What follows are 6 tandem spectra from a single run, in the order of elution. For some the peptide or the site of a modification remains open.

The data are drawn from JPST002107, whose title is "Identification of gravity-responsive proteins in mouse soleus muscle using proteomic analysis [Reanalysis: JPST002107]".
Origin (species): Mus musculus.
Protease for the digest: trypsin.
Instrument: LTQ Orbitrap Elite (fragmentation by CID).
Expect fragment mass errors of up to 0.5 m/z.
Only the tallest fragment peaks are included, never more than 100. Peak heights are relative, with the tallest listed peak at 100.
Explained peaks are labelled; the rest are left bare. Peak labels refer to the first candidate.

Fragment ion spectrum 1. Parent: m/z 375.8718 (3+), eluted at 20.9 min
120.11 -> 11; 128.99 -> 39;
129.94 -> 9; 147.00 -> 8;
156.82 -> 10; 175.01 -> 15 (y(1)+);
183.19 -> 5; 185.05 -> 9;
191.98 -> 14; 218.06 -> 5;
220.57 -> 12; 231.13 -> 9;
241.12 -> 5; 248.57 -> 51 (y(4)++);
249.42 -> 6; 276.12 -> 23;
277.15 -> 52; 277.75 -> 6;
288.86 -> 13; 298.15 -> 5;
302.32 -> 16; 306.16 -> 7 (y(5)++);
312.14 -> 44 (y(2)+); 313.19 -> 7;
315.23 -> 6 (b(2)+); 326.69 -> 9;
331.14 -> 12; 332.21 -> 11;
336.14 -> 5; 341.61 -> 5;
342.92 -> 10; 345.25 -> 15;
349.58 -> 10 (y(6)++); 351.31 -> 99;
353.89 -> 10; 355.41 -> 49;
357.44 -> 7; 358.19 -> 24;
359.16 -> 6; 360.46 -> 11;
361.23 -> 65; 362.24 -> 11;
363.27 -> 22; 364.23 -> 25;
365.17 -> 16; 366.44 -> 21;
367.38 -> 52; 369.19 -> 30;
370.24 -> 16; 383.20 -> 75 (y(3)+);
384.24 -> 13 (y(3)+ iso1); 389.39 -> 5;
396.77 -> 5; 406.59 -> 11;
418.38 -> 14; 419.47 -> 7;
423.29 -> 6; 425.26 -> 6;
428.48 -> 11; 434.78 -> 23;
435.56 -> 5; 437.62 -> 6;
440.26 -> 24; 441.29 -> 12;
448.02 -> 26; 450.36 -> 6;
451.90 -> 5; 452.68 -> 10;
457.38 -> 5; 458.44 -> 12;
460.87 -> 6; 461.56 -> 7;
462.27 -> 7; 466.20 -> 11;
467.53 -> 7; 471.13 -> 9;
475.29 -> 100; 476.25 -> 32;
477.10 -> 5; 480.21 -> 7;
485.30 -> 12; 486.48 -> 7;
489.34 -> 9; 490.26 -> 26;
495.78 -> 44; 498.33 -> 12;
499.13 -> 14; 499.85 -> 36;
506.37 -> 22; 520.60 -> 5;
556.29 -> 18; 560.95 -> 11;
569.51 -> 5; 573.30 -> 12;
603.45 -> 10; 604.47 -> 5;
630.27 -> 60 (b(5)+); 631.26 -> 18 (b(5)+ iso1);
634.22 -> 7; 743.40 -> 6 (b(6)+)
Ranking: {"KE[+57.0215]LSDIAHR": 0.45, "KELSD[+57.0215]IAHR": 0.20}
The doubt is over which residue is modified.

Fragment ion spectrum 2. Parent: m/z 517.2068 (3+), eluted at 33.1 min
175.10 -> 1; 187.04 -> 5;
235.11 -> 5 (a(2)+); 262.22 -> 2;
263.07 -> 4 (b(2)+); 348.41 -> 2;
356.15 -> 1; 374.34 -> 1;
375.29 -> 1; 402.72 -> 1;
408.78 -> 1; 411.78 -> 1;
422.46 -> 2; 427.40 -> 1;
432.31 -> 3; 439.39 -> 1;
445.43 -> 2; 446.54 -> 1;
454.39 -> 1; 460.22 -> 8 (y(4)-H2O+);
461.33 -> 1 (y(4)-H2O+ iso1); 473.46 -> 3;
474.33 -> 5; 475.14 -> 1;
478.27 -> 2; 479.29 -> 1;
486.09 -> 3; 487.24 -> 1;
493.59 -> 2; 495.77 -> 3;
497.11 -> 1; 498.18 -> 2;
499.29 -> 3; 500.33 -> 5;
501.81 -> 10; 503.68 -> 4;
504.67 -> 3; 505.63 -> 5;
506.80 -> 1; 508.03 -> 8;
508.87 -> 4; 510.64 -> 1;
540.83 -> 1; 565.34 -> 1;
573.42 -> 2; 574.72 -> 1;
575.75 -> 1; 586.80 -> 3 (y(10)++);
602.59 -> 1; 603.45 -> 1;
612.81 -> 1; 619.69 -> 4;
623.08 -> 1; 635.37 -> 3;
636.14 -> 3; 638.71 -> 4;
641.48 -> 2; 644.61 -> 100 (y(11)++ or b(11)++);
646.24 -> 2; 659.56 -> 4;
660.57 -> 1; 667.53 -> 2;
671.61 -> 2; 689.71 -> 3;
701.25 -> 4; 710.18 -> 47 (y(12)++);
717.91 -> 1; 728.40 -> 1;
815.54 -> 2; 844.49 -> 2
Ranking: {"MMN[+0.9840]GSHYSYSESR": 0.85}

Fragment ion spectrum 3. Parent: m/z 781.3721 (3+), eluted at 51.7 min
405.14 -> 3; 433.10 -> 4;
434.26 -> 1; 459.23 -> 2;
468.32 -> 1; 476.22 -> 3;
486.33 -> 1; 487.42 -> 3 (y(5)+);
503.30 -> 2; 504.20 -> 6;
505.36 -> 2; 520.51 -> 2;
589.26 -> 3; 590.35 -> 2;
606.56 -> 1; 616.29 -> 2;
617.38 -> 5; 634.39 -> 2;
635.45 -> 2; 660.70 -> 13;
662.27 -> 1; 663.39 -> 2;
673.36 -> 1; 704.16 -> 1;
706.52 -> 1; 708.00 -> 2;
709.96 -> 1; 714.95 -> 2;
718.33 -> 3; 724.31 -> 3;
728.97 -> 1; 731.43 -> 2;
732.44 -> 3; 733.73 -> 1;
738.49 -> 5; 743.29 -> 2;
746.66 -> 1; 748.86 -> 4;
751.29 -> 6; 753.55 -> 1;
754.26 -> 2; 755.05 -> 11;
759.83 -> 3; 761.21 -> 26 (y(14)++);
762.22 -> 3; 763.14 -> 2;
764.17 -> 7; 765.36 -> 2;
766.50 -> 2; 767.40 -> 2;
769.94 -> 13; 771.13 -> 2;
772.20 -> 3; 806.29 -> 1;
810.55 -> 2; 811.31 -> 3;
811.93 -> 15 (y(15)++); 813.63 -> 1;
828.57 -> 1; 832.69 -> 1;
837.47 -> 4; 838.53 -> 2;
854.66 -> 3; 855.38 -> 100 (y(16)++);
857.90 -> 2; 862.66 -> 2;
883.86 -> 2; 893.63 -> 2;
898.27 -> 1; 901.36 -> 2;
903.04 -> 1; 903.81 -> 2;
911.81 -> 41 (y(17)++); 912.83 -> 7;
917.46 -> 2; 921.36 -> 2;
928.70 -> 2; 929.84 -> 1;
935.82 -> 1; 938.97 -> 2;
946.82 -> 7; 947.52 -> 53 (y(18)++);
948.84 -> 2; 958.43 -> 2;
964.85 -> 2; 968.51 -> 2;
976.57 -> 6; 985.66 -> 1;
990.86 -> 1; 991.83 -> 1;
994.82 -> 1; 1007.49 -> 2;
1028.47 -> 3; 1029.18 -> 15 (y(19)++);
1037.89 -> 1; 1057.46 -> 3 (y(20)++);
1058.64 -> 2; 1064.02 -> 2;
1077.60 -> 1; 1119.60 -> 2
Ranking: {"NNGYAISTPTSEQ[+0.9840]YRGDGIAAR": 0.70}

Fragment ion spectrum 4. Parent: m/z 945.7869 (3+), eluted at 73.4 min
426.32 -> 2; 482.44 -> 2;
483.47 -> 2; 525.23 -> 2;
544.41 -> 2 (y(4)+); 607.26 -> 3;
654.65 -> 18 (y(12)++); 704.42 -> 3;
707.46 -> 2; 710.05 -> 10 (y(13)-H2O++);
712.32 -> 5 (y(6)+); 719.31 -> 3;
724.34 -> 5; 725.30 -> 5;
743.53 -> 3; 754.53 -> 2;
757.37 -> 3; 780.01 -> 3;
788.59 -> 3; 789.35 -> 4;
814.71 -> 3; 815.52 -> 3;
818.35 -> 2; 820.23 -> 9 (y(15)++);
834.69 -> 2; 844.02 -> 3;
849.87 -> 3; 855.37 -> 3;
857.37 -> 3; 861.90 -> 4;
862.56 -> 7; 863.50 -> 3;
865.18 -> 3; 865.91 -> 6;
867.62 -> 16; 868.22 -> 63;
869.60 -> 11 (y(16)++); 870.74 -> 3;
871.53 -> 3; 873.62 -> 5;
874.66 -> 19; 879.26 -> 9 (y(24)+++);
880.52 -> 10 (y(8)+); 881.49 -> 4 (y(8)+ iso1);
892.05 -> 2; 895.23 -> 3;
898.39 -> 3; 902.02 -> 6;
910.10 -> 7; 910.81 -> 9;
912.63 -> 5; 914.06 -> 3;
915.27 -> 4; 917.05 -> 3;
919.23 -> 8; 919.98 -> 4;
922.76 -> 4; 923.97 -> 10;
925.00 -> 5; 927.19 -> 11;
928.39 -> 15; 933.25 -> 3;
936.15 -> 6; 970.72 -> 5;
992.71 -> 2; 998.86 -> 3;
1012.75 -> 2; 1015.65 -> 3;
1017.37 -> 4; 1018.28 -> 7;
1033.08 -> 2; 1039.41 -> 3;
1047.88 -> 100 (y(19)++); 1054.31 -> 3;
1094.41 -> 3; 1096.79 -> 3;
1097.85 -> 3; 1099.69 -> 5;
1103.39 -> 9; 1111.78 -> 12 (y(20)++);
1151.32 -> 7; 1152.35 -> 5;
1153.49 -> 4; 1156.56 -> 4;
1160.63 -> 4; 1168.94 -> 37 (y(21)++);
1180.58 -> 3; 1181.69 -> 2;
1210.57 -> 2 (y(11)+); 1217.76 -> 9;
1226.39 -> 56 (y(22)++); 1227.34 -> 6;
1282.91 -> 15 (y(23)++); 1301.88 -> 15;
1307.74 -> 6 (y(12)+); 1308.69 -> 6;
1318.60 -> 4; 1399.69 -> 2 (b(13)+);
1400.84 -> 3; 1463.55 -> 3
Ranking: {"EAALNN[+0.9840]QPMQVMAEPSNEPAPALFHK": 0.40, "EAALN[+0.9840]NQPMQVMAEPSNEPAPALFHK": 0.35, "EAALNNQ[+0.9840]PMQVMAEPSNEPAPALFHK": 0.25}
The doubt is over which residue is modified.

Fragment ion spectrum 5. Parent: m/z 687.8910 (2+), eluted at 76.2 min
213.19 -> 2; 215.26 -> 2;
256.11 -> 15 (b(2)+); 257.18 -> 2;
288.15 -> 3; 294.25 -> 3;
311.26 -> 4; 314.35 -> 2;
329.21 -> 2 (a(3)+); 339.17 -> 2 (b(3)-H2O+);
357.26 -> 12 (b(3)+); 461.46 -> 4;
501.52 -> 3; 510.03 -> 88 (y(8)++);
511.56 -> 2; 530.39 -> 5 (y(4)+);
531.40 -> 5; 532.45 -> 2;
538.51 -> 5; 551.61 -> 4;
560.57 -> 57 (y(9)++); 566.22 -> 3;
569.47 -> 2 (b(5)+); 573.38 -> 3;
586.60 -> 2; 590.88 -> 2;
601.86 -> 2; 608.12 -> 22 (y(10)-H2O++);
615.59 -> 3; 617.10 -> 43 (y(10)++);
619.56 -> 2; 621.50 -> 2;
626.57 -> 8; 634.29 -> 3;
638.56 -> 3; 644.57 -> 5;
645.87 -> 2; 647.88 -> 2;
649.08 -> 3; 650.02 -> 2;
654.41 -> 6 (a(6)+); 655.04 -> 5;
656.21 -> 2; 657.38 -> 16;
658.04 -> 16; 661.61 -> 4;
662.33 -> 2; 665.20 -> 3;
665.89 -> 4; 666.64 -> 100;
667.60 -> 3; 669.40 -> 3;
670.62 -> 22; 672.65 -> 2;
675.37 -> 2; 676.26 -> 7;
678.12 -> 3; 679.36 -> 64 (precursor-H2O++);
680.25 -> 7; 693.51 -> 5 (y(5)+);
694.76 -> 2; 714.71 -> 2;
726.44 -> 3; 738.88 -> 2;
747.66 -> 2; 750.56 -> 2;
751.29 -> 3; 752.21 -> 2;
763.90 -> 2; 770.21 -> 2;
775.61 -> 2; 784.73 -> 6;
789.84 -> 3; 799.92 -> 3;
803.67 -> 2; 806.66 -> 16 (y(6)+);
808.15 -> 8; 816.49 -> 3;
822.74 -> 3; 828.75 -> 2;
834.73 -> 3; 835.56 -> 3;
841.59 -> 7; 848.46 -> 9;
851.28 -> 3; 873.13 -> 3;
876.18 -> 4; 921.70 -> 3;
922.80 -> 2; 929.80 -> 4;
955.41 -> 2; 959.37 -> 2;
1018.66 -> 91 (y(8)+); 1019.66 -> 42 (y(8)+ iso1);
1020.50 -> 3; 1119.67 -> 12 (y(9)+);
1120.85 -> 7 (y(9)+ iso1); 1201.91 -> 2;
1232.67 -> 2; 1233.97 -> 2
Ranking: {"[+43.0058]-VLTPDLYNKLR": 0.75}

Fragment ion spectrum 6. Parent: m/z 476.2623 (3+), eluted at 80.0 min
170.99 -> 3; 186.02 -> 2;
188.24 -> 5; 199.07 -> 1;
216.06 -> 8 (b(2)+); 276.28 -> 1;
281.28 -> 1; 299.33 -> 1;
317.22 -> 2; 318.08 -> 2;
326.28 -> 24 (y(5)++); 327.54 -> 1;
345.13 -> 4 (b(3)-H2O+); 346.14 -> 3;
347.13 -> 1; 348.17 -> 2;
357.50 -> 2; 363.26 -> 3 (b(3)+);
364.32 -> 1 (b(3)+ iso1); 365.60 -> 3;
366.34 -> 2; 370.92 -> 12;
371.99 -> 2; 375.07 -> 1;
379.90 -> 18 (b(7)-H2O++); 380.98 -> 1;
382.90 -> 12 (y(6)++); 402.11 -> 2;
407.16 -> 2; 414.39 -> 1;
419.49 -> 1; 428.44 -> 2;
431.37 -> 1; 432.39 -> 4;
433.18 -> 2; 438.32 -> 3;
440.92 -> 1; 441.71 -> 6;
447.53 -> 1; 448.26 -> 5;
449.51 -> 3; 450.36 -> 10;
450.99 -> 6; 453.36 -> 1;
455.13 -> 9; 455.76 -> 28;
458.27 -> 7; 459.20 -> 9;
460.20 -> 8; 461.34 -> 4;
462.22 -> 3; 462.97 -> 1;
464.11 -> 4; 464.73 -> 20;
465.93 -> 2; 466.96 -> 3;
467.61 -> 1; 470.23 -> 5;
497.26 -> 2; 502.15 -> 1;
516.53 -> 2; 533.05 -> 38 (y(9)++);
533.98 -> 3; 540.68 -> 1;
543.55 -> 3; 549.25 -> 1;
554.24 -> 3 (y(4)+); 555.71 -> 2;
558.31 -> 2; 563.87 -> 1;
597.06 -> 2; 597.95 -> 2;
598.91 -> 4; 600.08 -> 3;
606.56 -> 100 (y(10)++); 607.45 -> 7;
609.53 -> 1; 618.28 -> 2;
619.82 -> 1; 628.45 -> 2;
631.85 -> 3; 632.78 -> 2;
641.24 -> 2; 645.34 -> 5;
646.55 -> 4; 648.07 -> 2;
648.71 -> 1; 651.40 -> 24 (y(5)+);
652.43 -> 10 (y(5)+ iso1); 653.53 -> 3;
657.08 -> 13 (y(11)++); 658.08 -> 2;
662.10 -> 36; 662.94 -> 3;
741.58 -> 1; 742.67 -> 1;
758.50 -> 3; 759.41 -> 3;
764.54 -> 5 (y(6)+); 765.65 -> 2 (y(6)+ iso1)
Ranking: {"NTFN[+0.9840]GKLPFLFK": 0.85}